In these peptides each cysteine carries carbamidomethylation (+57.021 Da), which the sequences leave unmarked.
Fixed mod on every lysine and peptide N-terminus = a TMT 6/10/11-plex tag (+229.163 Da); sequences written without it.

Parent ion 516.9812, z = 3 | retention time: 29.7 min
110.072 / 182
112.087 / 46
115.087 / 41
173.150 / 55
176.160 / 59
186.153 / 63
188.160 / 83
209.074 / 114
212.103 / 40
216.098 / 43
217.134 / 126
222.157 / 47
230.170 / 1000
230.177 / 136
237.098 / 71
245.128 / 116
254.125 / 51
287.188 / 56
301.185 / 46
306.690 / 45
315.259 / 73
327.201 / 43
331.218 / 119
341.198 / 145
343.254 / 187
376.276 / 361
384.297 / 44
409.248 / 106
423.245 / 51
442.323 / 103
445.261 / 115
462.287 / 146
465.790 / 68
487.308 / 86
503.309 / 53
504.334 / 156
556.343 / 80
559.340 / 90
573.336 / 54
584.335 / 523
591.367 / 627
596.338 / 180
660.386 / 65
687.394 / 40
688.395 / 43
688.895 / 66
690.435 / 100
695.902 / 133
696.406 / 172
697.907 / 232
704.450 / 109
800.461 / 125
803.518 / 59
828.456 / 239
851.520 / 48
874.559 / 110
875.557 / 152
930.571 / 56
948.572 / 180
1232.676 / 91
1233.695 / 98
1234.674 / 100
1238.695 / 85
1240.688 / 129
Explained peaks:
| m/z | ion |
|---|---|
| 112.087 | imm. R-17 |
| 230.170 | tag ion |
| 301.185 | b3^2+ |
| 331.218 | b1 |
| 341.198 | b4-17^2+ |
| 376.276 | y1 |
| 423.245 | b5^2+ |
| 445.261 | b2 |
| 487.308 | y2-17 |
| 504.334 | y2 |
| 584.335 | b3-17 |
| 591.367 | y3 |
| 704.450 | y4 |
| 828.456 | b5-17 |
| 851.520 | y5 |
| 948.572 | y6 |
Best hit: TNRPFISQK, high
Chemical formula: C64[13C]8H119N17[15N]2O18; Calculated monoisotopic mass: 1547.9190 Da; Precursor error: +1.8 ppm; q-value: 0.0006; Neutral mass: 1547.922 Da; Order not fixed by the main ion series: none

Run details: Sample species: Homo sapiens. Digestion: trypsin. Spectra were recorded on Q Exactive HF using HCD fragmentation.